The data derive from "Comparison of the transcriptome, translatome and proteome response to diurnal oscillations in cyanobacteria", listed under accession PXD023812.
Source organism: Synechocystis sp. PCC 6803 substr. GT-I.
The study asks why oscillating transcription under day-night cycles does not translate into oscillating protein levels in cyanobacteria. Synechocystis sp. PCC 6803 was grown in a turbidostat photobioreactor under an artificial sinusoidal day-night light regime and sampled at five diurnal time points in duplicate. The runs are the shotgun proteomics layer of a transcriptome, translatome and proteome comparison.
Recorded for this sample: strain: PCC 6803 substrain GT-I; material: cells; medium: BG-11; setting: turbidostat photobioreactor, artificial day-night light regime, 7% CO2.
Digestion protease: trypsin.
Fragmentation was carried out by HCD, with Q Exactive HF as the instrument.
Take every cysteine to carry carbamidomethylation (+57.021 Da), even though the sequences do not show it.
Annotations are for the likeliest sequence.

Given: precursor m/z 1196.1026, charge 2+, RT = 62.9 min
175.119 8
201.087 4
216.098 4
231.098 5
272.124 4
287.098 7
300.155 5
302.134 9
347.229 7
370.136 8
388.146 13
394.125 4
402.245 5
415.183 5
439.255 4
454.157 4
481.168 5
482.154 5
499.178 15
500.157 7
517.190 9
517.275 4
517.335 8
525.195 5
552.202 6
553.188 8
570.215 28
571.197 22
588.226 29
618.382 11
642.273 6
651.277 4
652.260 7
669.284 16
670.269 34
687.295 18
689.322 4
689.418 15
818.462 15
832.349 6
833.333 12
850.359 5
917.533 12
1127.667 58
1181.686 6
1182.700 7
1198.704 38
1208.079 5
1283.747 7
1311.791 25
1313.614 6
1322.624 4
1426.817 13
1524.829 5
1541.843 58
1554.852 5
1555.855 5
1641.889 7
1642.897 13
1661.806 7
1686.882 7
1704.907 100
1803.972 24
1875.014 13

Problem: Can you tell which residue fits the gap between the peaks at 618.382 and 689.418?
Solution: Observed 71.036, residue mass 71.037, matched to alanine (A).

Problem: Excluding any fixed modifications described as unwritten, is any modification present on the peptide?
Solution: The answer is yes: deamidation on N9.

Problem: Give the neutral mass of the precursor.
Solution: The neutral mass is 2390.191 Da, from (m/z − 1.00728) × 2.

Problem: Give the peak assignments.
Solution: y3 at 347.23; y5 at 517.34; y6 at 618.38; y7 at 689.42; y8 at 818.46; y9 at 917.53; y11 at 1127.67; y12 at 1198.70; y13 at 1311.79; y14 at 1426.82; y15 at 1541.84; y16 at 1704.91; y17 at 1803.97; y18 at 1875.01; b3 at 287.10; b4 at 388.15; b5 at 517.19; b6 at 588.23; b7 at 687.30; b8 at 850.36; y12-NH3 at 1181.69; y15-NH3 at 1524.83; y16-H2O at 1686.88; b4-H2O at 370.14; b5-H2O at 499.18; b6-H2O at 570.22; b6-NH3 at 571.20; b7-H2O at 669.28; b7-NH3 at 670.27; b8-H2O at 832.35; b8-NH3 at 833.33; EA internal at 201.09; NT internal at 216.10; TE internal at 231.10; EAV internal at 300.16; TEA internal at 302.13; YN[Deamidated]D internal at 394.13; N[Deamidated]DIA internal at 415.18; PIVE internal at 439.26; y12-NH3 M+1 at 1182.70

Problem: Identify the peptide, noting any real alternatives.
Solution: DGNTEAVYN[Deamidated]DIAPIVEATGLTVK - confident, 99%

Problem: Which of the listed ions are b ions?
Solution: b3, b4, b5, b6, b7 and b8.

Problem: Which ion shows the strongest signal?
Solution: m/z 1704.907 is y16: the last 16 residues (YNDIAPIVEATGLTVK), charge 1+.